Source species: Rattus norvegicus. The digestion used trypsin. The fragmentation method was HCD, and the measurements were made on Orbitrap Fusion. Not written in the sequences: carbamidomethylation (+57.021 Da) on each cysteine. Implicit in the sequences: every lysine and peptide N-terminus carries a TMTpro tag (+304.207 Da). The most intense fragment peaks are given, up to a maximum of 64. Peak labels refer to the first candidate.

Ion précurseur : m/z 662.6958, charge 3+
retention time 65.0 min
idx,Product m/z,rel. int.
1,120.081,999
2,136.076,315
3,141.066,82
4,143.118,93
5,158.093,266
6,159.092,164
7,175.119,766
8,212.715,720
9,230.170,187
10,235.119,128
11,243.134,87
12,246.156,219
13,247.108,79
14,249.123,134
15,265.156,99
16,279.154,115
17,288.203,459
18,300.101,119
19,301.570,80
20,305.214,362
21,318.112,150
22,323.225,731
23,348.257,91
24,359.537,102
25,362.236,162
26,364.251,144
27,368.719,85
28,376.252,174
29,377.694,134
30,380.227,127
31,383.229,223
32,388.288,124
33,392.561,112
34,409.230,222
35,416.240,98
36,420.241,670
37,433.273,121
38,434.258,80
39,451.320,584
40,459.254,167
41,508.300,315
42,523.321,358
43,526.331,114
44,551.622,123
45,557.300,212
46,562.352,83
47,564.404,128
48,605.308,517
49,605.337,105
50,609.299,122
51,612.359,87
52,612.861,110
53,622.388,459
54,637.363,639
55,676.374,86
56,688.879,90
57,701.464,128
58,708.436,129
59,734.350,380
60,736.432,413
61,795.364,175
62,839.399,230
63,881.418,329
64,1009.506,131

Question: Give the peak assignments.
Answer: imm F (120.08); y1-17 (158.09); y1 (175.12); cleaved tag (305.21); b1 (362.24); y3 (409.23); y4 (508.30); b3 (637.36); a4 (708.44); b4 (736.43); y7 (839.40); y9 (1009.51)

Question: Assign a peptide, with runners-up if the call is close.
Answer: GFQVLQGISEDVPHR [99%]

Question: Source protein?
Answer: Integrator complex subunit 6 (Ints6, A0A8I6AP01), residues 500 to 514.